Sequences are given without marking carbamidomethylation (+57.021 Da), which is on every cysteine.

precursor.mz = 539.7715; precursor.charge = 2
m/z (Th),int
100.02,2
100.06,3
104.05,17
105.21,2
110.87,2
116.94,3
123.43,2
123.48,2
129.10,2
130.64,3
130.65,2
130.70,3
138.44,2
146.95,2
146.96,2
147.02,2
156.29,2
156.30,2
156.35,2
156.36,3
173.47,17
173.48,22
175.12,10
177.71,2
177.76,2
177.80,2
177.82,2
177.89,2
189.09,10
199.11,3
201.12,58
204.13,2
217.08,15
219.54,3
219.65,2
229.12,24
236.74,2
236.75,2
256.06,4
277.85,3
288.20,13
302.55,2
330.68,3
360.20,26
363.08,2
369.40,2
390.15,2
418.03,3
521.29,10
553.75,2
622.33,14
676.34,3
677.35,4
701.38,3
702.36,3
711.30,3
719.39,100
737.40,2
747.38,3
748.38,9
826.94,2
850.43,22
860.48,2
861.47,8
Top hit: DIMPTQAFR
ID confidence: confident, 99%
Mods: none
Chemical formula: C47H75N13O14S
Calculated monoisotopic mass: 1077.5277 Da
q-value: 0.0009
Protein match: Tryptophan synthase beta chain (trpB-2, Q72EU8)
Taxon: Nitratidesulfovibrio vulgaris
Observed mass: 1077.528 Da
Labelled peaks: 104.05 -> Imm-M | 175.12 -> y1 | 199.11 -> int PT | 201.12 -> a2 | 229.12 -> b2 | 360.20 -> y6^2 | 521.29 -> y4 | 622.33 -> y5 | 701.38 -> y6-H2O | 702.36 -> y6-NH3 | 719.39 -> y6 | 850.43 -> y7

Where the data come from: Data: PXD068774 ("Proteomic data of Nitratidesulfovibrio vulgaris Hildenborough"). Sample from Nitratidesulfovibrio vulgaris str. Hildenborough. Cell pellets freeze-thaw lysed, deoxycholate, DTT/IAA, in-solution trypsin digestion, BSA spike, C18 ziptip desalting; nanoLC C18 120-min gradient, Orbitrap Fusion positive mode, CID MS2 in ion trap, label-free. Cleaved with trypsin. Tandem mass spectra were obtained on Orbitrap Fusion by means of HCD fragmentation.